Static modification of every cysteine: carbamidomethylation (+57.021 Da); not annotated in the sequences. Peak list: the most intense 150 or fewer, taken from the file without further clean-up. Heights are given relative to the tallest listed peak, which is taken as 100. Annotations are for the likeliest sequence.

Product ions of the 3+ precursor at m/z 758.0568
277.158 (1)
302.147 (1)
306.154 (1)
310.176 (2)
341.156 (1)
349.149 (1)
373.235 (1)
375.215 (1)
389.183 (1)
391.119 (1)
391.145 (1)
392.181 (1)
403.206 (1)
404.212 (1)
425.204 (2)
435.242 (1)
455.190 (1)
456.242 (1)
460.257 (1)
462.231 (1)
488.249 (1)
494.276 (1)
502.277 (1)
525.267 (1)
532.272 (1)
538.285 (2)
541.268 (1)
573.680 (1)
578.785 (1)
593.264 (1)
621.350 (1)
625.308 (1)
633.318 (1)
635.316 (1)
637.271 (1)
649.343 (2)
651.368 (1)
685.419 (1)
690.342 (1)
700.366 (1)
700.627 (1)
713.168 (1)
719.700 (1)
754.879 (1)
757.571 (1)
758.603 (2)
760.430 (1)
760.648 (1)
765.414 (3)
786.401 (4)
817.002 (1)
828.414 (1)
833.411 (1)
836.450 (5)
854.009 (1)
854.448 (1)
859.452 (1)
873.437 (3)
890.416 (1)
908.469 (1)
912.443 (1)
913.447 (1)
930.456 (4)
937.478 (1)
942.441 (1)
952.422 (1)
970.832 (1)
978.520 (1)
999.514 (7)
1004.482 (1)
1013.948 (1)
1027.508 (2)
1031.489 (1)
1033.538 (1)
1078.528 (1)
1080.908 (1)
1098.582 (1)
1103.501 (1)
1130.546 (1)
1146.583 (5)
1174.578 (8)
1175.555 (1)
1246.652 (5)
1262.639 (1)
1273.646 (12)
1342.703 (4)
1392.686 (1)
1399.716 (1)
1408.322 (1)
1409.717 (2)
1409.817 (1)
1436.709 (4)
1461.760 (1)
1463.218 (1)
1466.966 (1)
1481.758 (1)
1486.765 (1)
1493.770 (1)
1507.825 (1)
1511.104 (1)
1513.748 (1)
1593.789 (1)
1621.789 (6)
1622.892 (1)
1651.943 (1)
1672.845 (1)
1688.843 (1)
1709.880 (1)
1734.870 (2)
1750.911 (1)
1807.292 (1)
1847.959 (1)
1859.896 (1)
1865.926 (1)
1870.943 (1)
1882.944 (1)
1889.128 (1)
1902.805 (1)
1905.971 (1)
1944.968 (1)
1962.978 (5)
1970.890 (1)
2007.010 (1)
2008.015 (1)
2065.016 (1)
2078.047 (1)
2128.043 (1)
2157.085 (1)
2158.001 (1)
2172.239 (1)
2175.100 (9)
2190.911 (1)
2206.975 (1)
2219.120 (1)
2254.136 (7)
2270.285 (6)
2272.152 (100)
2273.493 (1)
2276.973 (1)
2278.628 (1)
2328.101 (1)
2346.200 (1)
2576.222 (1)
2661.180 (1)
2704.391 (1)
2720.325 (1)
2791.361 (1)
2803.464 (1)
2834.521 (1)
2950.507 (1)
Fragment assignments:
- 310.176: y2
- 425.204: y3
- 538.285: y4
- 651.368: y5
- 765.414: y6
- 836.450: y7
- 999.514: y8
- 1098.582: y9
- 1342.703: y11
- 1399.716: y12
- 700.366: y12++
- 1486.765: y13
- 2007.010: y17
- 2078.047: y18
- 2175.100: y19
- 403.206: b4
- 502.277: b5
- 649.343: b6
- 786.401: b7
- 873.437: b8
- 930.456: b9
- 1027.508: b10
- 1174.578: b11
- 1273.646: b12
- 1436.709: b13
- 1621.789: b15
- 1734.870: b16
- 1847.959: b17
- 1962.978: b18
- 2157.085: y19-H2O
- 912.443: b9-H2O
- 578.785: b11-H2O++
- 1944.968: b18-H2O
- 375.215: a4
- 621.350: a6
- 1146.583: a11
- 1593.789: a15
- 2272.152: p
- 302.147: internal GPF
- 306.154: internal PAH
- 349.149: internal YAN
- 389.183: internal SGPF
- 392.181: internal LDY
- 456.242: internal NILD
- 462.231: internal YANI
- 913.447: b9-H2O M+1
- 2008.015: y17 M+1
Ranked matches:
1. PPAHVFHSGPFVYANILDYK, 0.99
Modified residues: none | Molecular formula: C110H154N26O27 | Precursor mass error: +0.4 ppm | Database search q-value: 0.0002 | From protein: L-threonine 3-dehydrogenase, mitochondrial (Tdh, Q8K3F7) | Taxon: Mus musculus

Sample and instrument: The sample comes from Mus musculus. Conditions of this sample: treatment: proximity-dependent biotinylation of Lima1 interactors; extract: anti-biotin antibody enrichment of biotinylated peptides. The protease used was trypsin. Acquisition was done on timsTOF Pro. Multiply charged fragments may be listed at their singly charged m/z, since the data were charge-deconvoluted.